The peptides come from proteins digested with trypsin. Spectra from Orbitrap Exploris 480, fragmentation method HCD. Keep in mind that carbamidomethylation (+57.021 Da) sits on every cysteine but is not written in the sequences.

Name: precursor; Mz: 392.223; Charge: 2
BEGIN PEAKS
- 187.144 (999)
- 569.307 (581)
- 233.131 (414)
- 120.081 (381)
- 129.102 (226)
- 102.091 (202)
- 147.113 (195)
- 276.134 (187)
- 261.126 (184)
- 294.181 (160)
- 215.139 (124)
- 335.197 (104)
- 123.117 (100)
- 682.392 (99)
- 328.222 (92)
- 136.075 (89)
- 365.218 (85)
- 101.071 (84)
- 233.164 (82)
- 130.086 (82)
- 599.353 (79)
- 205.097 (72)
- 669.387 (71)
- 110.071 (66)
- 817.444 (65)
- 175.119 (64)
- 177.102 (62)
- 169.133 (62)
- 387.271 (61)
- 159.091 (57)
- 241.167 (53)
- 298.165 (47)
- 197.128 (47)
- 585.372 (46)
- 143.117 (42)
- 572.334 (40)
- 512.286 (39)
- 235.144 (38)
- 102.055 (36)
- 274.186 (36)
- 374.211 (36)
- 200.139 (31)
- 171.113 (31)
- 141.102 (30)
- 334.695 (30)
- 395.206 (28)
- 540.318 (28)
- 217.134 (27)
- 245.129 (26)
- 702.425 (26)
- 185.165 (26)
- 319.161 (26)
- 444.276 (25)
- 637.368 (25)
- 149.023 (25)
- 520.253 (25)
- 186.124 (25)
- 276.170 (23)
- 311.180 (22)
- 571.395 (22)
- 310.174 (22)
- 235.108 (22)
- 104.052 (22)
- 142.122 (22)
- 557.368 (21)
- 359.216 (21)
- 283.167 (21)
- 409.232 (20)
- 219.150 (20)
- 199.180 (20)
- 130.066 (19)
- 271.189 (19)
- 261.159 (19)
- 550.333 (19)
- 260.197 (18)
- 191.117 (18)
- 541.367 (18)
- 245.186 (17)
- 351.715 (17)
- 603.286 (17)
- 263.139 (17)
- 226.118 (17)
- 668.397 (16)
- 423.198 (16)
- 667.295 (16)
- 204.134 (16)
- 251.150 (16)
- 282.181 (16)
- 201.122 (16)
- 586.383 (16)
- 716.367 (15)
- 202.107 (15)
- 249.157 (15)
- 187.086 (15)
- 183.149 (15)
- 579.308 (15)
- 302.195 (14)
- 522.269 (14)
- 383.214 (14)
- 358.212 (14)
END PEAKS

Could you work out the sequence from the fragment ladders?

Precursor neutral mass is 782.431 Da (m/z 392.223, charge state 2+).

y series, C-terminal residue first, counted from water plus a proton (19.018):
y1 147.113: +128.095 = K
y2 294.181: +147.068 = F
y3 365.218: +71.037 = A
y4 512.286: +147.068 = F
y5 569.307: +57.021 = G
y6 682.392: +113.085 = L/I
Difference between MH+ and the last y ion: 101.05 = T

It matches TLGFAFK, which is 782.433 Da by calculation. The steps do not tell L from I, so the letters chosen there are not shown by the ladders.

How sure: 0.99
Interpreted peaks: y1 +K (147.11), y2 +F (294.18), y3 +A (365.22), y4 +F (512.29), y5 +G (569.31), y6 +L (682.39), b2 +TL (215.14), y1-H2O (129.10), y1-NH3 (130.09), y2-H2O (276.17), b2-H2O (197.13), a2 (187.14), parent-H2O 2+ (383.21), int. LG-CO (143.12), int. LG (171.11), int. GF-CO (177.10), int. GF (205.10), int. GFA (276.13), int. GFAF (423.20), Imm-F (120.08)